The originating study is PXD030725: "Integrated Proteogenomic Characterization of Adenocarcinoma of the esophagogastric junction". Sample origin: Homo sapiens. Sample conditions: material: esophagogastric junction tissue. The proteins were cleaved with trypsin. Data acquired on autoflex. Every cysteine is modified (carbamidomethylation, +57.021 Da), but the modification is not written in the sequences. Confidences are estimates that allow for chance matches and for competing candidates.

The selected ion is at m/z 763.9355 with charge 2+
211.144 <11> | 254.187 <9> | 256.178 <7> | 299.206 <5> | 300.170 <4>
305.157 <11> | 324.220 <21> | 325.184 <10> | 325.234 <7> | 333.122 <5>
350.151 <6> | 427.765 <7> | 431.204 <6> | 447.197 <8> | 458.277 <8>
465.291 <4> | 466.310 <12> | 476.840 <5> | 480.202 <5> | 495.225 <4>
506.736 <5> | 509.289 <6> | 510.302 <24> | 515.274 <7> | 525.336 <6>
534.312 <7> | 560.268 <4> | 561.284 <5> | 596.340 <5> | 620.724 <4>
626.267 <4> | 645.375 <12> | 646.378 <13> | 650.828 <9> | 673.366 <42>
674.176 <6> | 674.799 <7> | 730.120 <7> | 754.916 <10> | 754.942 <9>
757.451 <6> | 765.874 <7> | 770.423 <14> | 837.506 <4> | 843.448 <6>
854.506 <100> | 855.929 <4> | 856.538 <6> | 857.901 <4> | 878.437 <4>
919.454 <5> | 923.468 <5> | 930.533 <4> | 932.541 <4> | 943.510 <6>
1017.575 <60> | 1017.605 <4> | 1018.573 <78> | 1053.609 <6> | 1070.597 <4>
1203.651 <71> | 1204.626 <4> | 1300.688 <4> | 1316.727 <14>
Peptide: PLIWYPLNLLER
Probability: 85%
Alternatives: another sequence or form, 15%
Modifications: none
Elemental formula: C75H115N17O17
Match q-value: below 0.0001
Protein's organism: Homo sapiens
Measured neutral mass: 1525.856 Da
Stretches of unproven order: P1-L2, L7-R12
Assigned peaks: 211.144 (b2), 300.170 (int. IW), 325.184 (int. PLN), 350.151 (int. WY), 427.765 (y7++), 509.289 (y8++), 510.302 (b4), 645.375 (a5), 673.366 (b5), 754.942 (p-H2O++), 757.451 (y6), 770.423 (b6), 854.506 (y7), 1017.575 (y8), 1203.651 (y9), 1316.727 (y10)